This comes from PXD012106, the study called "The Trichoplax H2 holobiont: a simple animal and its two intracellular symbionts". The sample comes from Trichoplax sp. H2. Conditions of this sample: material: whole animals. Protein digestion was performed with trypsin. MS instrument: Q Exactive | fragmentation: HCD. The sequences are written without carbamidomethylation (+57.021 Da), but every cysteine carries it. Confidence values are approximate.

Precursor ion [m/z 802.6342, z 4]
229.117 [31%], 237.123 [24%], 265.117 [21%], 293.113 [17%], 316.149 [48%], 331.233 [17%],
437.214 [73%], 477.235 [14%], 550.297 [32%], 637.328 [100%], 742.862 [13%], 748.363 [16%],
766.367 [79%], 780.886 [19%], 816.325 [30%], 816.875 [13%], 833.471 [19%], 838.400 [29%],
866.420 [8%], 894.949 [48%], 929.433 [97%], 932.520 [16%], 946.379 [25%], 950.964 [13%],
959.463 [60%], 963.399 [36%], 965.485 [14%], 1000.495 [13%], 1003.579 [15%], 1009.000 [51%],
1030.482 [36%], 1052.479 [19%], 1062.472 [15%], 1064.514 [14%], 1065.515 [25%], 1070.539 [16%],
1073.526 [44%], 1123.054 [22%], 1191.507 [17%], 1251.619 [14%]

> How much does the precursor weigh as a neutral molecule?
Neutral mass = 4 × (m/z − 1.00728) = 3206.508 Da.

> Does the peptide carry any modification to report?
No modifications to list.

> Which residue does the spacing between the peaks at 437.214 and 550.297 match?
The observed gap, 113.083, agrees with the residue mass of leucine or isoleucine (L/I), 113.084.

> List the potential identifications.
  IANSGEEDFVEVELDRFNLTYESLFDR - 99%

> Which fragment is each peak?
437.214 y3 +FDR, 550.297 y4 +L, 637.328 y5 +S, 766.367 y6 +E, 929.433 y7 +Y, 1030.482 y8 +T, 780.886 y12^2+, 838.400 y13^2+ +D, 894.949 y14^2+ +L, 959.463 y15^2+ +E, 1009.000 y16^2+ +V, 1073.526 y17^2+ +E, 1123.054 y18^2+ +V, 816.325 b8, 963.399 b9 +F, 1062.472 b10 +V, 1191.507 b11 +E, 748.363 y6-H2O, 950.964 y15-NH3^2+, 1000.495 y16-NH3^2+, 1064.514 y17-H2O^2+, 946.379 b9-NH3, 229.117 internal VE, 237.123 internal TY-CO, 265.117 internal TY, 293.113 internal YE, 477.235 internal ESLF

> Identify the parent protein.
Uncharacterized protein (TRIADDRAFT_53777, B3RQ50, Trichoplax adhaerens), residues 164 to 190.

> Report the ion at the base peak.
Peak at m/z 637.328, assigned y5: the last 5 residues (SLFDR), charge 1+.

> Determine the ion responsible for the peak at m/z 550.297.
For m/z 550.297, the assignment is y4: the last 4 residues (LFDR), charge 1+.

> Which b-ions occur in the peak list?
b8, b9, b10 and b11.